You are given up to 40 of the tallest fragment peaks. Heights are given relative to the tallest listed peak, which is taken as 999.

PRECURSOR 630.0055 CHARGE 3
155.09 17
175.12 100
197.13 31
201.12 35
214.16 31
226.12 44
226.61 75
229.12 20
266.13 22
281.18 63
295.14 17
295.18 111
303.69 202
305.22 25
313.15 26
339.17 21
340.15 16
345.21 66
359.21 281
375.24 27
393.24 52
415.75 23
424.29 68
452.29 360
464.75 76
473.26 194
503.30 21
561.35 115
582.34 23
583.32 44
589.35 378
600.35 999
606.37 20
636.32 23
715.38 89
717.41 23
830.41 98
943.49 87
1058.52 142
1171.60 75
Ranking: {"[TMTpro]-FHQLDIDDPQSIR": "99%"}
Calculated monoisotopic mass: 1886.9811 Da | Error: +7.2 ppm | Share of listed intensity explained: 86% | Protein: Carbonyl reductase [NADPH] 3 (Cbr3, Q8K354) | Protein's organism: Mus musculus | Order taken from the database: S11-I12
Peak labels: 175.12 (y1 +R), 375.24 (y3 +SI), 503.30 (y4 +Q), 600.35 (y5 +P), 715.38 (y6 +D), 830.41 (y7 +D), 943.49 (y8 +I), 1058.52 (y9 +D), 1171.60 (y10 +L), 452.29 (b1 +[TMTpro]-F), 589.35 (b2 +H), 295.18 (b2^2), 717.41 (b3 +Q), 359.21 (b3^2), 415.75 (b4^2 +L), 473.26 (b5^2 +D), 582.34 (y5-H2O), 583.32 (y5-NH3), 464.75 (b5-NH3^2), 636.32 (b8-NH3^2), 424.29 (a1), 561.35 (a2), 201.12 (SI internal), 226.12 (PQ internal), 229.12 (LD internal), 266.13 (HQ internal), 295.14 (PQS-H2O internal), 313.15 (PQS internal), 305.22 (intact tag)

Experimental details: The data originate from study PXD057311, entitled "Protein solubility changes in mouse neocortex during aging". organism=Mus musculus. Sample conditions: run type: fraction series; material: neocortex; fraction: basic pH fraction 64. The peptides result from digestion with trypsin. How were the spectra acquired? On Orbitrap Exploris 480, using HCD.